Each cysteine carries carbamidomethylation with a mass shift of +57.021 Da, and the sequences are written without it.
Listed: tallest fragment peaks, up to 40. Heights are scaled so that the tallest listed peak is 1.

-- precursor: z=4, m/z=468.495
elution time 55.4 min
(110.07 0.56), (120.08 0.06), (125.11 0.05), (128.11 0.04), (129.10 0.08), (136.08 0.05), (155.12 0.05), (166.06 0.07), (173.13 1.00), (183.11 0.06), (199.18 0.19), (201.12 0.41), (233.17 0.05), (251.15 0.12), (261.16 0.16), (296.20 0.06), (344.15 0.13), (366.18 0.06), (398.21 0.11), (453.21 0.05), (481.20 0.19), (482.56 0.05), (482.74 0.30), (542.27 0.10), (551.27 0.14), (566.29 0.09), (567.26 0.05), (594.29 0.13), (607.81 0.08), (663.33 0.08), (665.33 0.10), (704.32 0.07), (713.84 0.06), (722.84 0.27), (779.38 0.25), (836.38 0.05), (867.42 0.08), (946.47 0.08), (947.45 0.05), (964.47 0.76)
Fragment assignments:
261.16	y3+
398.21	y4+
663.33	y6+
867.42	y8+
964.47	y9+
482.74	y9++
551.27	y10++
607.81	y11++
665.33	y12++
722.84	y13++
779.38	y14++
201.12	b2+
129.10	y1-H2O+
947.45	y9-NH3+
713.84	y13-H2O++
183.11	b2-H2O+
296.20	b3-H2O+
173.13	a2+
251.15	internal IH
344.15	internal LDD
366.18	internal DIH
481.20	internal DDIH
704.32	internal PGFHQH
110.07	H immonium
120.08	F immonium
Peptide call: LSLLDDIHPGFHQHGGK
Confidence in the match: 99%
Competing matches: none
Formula: C84H127N25O24
Bond coverage: 11 of 16
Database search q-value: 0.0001
Source protein: Dinitrogenase iron-molybdenum cofactor biosynthesis protein (GQ588_01670, A0A857DFP3)
Organism: Dehalobacter restrictus
Observed mass: 1869.951 Da

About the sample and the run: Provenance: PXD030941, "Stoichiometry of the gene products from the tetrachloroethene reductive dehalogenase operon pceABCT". Taxon: Dehalobacter restrictus. The protein sample was treated with trypsin for digestion. Tandem mass spectra were obtained on Orbitrap Exploris 480 by means of HCD fragmentation.